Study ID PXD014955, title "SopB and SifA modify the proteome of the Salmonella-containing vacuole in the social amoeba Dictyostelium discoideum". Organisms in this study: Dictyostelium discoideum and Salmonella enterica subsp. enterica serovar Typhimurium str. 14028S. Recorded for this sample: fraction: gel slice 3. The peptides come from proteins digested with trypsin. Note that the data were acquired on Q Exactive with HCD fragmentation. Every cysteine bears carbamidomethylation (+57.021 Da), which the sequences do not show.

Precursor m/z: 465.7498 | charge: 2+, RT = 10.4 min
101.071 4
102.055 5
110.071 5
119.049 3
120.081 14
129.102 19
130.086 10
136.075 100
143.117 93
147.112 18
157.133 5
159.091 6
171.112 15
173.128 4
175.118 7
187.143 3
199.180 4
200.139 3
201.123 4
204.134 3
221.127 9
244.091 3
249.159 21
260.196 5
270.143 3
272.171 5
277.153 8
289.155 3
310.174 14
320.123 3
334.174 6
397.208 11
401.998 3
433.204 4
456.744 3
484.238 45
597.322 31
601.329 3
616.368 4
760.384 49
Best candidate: GLYLSSYK, 0.99
Modified residues: none | Formula: C44H67N9O13 | Theoretical neutral mass: 929.4858 Da | Share of listed intensity explained: 81% | Backbone bonds with an ion: 6 of 7 | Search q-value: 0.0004 | Species: Dictyostelium discoideum | Observed mass: 929.485 Da
Peak assignments: y1-H2O = 129.102, y1-NH3 = 130.086, immonium Y = 136.075, a2 = 143.117, y1 = 147.112, b2 = 171.112, int. LS-CO = 173.128, int. LS = 201.123, int. LY-CO = 249.159, int. LY = 277.153, y2 = 310.174, b3 = 334.174, y3 = 397.208, precursor-H2O++ = 456.744, y4 = 484.238, y5 = 597.322, y6 = 760.384